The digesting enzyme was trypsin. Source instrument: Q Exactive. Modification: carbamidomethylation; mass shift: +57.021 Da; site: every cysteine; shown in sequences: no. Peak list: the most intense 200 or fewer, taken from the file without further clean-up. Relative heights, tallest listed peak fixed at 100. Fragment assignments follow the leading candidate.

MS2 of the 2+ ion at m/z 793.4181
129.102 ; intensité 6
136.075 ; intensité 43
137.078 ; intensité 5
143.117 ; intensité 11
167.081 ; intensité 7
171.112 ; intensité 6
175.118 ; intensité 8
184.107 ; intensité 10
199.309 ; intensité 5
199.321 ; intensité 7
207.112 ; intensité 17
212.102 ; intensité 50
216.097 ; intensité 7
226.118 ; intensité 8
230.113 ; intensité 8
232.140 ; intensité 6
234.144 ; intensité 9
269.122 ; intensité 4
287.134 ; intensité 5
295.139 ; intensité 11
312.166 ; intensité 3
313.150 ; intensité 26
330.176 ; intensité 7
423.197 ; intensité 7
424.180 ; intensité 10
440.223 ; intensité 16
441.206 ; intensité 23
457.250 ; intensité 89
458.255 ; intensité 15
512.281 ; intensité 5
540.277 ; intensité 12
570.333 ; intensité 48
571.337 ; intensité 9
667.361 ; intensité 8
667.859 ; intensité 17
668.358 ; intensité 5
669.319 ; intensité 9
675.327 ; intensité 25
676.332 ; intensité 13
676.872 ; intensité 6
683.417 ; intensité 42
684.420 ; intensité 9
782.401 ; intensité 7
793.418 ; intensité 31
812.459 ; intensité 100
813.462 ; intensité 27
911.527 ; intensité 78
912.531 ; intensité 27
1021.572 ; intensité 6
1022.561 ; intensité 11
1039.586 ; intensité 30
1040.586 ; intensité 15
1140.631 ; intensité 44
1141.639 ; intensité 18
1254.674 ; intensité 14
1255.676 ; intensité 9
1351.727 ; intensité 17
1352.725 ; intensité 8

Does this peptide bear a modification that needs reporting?
None to report.

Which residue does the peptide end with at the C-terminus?
It is arginine (R).

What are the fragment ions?
y1 +R: 175.118
y2 +G: 232.140
y4 +PQ: 457.250
y5 +L: 570.333
y6 +I: 683.417
y7 +E: 812.459
y8 +V: 911.527
y9 +Q: 1039.586
y10 +T: 1140.631
y11 +N: 1254.674
y12 +P: 1351.727
y4-NH3: 440.223
y9-H2O: 1021.572
y9-NH3: 1022.561
y12-H2O 2+: 667.361
y12-NH3 2+: 667.859
a2: 207.112
precursor 2+: 793.418
internal-PN-CO: 184.107
internal-PN: 212.102
internal-NT: 216.097
internal-PQ: 226.118
internal-TQ: 230.113
internal-PNT-H2O: 295.139
internal-PNT: 313.150
internal-PNTQ: 441.206
internal-PNTQV: 540.277
internal-PNTQVE: 669.319
Imm-Y: 136.075
Imm-Y 13C: 137.078
y4 13C: 458.255
y5 13C: 571.337
y12-NH3 2+ 13C: 668.358
y6 13C: 684.420
y7 13C: 813.462
y8 13C: 912.531
y9 13C: 1040.586
y10 13C: 1141.639
y11 13C: 1255.676
y12 13C: 1352.725

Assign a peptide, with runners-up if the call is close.
YAPNTQVEILPQGR (secure, 99%)